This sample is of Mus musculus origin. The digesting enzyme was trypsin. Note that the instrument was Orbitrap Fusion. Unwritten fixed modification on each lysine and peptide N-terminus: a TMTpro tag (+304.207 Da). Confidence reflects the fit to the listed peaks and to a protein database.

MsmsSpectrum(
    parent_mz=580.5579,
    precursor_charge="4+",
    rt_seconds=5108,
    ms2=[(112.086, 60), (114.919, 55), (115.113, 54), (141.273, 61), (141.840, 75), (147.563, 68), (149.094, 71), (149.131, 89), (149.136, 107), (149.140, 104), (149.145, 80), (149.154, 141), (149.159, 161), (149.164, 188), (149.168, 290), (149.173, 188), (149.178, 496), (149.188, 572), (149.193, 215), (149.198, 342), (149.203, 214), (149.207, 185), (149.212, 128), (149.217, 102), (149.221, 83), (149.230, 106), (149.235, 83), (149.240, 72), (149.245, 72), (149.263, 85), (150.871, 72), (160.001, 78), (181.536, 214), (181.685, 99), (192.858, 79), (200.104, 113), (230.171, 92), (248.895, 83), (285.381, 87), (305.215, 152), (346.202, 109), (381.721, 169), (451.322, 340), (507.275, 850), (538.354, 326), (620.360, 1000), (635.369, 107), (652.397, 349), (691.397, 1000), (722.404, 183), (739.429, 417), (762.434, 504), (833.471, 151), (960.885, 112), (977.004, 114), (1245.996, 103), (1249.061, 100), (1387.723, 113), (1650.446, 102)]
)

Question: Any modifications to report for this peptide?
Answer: Yes. Modification(s): oxidation on M11.

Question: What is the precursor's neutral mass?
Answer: 2318.202 Da [(m/z − 1.00728) × 4].

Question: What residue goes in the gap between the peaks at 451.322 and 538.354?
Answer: Gap: 87.032 | Match: serine (S) | Residue mass: 87.032

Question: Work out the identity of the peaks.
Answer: 200.104 is int(AQ), 305.215 is intact tag, 451.322 is y1, 507.275 is b2, 538.354 is y2, 620.360 is b3, 635.369 is y3-NH3, 652.397 is y3, 691.397 is b4, 722.404 is y4-NH3, 739.429 is y4, 762.434 is b5, 833.471 is b6

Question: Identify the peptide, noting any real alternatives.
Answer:
* SDIAAAQQSGM(+15.99)SLSNSK | secure, 99%

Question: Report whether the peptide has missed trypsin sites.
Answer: Zero missed sites.

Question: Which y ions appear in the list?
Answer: y1, y2, y3 and y4.

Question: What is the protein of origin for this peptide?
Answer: Septin 8 (Septin8, B1AQZ0), residues 431 to 447.

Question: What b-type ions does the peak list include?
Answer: b2, b3, b4, b5 and b6.